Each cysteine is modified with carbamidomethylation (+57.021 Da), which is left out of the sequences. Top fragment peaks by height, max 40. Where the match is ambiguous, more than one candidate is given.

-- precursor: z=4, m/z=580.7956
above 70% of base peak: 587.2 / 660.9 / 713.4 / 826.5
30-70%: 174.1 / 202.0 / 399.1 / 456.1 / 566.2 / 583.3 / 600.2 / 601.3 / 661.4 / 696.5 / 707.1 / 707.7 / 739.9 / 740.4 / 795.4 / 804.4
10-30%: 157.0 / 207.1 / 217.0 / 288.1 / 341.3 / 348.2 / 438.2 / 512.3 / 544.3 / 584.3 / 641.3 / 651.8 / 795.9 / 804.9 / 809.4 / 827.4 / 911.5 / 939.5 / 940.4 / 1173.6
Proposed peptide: NSPPFGLESAFSFILEKDGHK
Match confidence: secure
Molecular formula: C107H158N26O32
Error: -0.1 ppm
Explained intensity: 70%
Backbone bonds with an ion: 11 of 20
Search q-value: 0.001
Protein: Jacalin-related lectin 11 (JAL11, Q5XF82)
Position in protein: 401-421
Neutral mass: 2319.153 Da
Residues whose order the peaks leave open: N1-S2, P3-G6, L7-E8, S12-F13, L15-E16, G19-K21
What each peak is: y11(2+) (660.9) | y10(2+) (587.2) | y7 (826.5) | y6 or b7 (713.4) | b6 (600.2) | y13(2+) (739.9) | y4 (456.1) | y14(2+) or b15(2+) (804.4) | y19(3+) (707.1) | a2 (174.1) | b2 (202.0) | b6 isotope (601.3) | y12(2+) (696.5) | b15-H2O(2+) or y14-H2O(2+) (795.4) | y3 (341.3) | y5 (584.3) | y8 (939.5) | y7 isotope (827.4) | y11-H2O(2+) (651.8) | y8 isotope (940.4) | y7-NH3 (809.4) | y10 (1173.6) | b9-H2O (911.5) | y4-H2O (438.2)

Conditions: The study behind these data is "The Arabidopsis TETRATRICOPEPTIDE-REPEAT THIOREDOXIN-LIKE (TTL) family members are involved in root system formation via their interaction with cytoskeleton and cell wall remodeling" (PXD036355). Sample: Arabidopsis thaliana. Conditions of this sample: material: seedlings (2-week-old); extract: anti-GFP immunoprecipitate. Digestion enzyme: trypsin. Acquisition instrument: Orbitrap Fusion. Fragments were measured at unit resolution, so match them within 0.5 m/z.